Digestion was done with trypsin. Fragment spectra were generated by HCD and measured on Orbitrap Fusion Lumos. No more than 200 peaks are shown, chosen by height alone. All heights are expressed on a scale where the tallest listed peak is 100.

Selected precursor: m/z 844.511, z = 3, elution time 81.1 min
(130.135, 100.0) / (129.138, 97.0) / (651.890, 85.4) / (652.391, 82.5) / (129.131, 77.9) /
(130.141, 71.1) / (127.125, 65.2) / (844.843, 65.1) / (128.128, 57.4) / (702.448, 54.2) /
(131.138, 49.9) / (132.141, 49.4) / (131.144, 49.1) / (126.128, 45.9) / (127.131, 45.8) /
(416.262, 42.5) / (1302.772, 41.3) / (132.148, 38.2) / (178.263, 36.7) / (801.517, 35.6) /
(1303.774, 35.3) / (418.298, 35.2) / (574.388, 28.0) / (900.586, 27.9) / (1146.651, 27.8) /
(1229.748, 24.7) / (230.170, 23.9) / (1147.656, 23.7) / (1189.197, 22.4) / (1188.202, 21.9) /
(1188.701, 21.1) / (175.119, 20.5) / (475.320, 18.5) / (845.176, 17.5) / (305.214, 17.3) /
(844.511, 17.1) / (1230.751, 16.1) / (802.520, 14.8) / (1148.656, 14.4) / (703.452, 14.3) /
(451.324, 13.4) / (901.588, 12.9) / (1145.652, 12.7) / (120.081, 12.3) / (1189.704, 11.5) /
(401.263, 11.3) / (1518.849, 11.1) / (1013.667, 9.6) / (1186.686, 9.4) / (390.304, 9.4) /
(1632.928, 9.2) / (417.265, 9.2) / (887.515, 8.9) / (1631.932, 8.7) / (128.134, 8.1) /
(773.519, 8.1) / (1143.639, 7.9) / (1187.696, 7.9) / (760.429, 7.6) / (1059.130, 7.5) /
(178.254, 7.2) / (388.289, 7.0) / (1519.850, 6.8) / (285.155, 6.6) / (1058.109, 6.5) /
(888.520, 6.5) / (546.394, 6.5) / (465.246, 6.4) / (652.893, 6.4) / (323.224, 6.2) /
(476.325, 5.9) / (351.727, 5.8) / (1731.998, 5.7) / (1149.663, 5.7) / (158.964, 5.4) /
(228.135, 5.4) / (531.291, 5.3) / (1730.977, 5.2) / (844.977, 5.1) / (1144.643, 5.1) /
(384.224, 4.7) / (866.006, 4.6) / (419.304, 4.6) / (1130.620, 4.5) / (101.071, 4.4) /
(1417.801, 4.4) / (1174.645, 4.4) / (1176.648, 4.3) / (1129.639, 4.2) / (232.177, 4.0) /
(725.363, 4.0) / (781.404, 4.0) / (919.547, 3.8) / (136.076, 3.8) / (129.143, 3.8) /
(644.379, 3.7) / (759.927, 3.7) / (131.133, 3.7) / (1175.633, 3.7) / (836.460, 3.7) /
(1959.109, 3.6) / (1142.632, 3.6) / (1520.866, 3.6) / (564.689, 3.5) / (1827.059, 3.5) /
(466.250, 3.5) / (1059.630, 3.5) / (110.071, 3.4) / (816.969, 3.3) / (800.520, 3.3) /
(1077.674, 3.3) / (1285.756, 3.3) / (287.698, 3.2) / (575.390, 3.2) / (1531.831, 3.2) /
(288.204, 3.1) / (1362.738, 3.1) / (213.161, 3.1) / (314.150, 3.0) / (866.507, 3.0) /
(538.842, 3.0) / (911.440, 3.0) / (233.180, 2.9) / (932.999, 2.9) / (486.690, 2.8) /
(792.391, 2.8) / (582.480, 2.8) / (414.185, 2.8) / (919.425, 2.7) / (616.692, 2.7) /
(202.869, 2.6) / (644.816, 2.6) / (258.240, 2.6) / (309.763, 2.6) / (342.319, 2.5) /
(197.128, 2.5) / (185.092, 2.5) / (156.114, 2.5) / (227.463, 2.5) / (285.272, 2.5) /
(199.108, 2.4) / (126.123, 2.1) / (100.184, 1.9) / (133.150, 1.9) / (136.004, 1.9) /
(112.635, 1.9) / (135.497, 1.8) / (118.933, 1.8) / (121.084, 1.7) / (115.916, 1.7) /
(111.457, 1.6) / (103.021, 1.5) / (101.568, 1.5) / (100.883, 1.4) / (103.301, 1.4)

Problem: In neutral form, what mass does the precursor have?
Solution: 2530.511 Da. Working: subtract the proton mass 1.00728 from the m/z, then multiply by 3.

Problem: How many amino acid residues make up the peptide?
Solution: The peptide has 17 residues.

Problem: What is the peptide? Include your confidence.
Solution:
1. [TMTpro]-LGVQVVITDPEK[TMTpro]LDQIR - 0.99

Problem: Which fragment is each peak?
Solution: 130.135 is reporter ion | 129.138 is reporter ion | 651.890 is y8^2 | 652.391 is y8^2 iso1 | 129.131 is reporter ion | 130.141 is reporter ion | 127.125 is reporter ion | 128.128 is reporter ion | 702.448 is b4 | 131.138 is reporter ion | 132.141 is reporter ion | 131.144 is reporter ion | 126.128 is reporter ion | 127.131 is reporter ion | 416.262 is y3 | 1302.772 is y8 | 132.148 is reporter ion | 801.517 is b5 | 1303.774 is y8 iso1 | 418.298 is b1 | 574.388 is b3 | 900.586 is b6 | 1229.748 is b9 | 175.119 is y1 | 475.320 is b2 | 305.214 is intact tag | 844.511 is precursor^3 | 1230.751 is b9 iso1 | 802.520 is b5 iso1 | 703.452 is b4 iso1 | 901.588 is b6 iso1 | 1518.849 is y10 | 1013.667 is b7 | 390.304 is a1 | 1632.928 is y11 iso1 | 417.265 is y3 iso1 | 887.515 is internal PEK[TMTpro]LD | 1631.932 is y11 | 128.134 is reporter ion | 773.519 is a5 | 1519.850 is y10 iso1 | 285.155 is internal GVQ | 888.520 is internal PEK[TMTpro]LD iso1 | 546.394 is a3 | 652.893 is y8^2 iso2 | 476.325 is b2 iso1 | 228.135 is internal VQ | 531.291 is y4 | 384.224 is internal GVQV | 866.006 is y12^2 | 419.304 is b1 iso1 | 101.071 is Imm-Q | 1417.801 is y9 | 129.143 is reporter ion | 644.379 is y5 | 759.927 is y10^2 | 131.133 is reporter ion | 1520.866 is y10 iso2 | 1285.756 is y8-NH3 | 575.390 is b3 iso1 | 288.204 is y2 | 213.161 is internal VI | 866.507 is y12^2 iso1 | 538.842 is y6^2 | 126.123 is reporter ion | 133.150 is reporter ion

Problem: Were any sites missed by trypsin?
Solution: It contains 1, located after K12.

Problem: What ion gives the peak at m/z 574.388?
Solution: The annotation at m/z 574.388 is b3, which stands for the first 3 residues (LGV), charge 1+.

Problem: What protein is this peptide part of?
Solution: T-complex protein 1 subunit alpha (Tcp1, P11983), residues 248 to 264.

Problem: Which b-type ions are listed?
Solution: b1, b2, b3, b4, b5, b6, b7 and b9.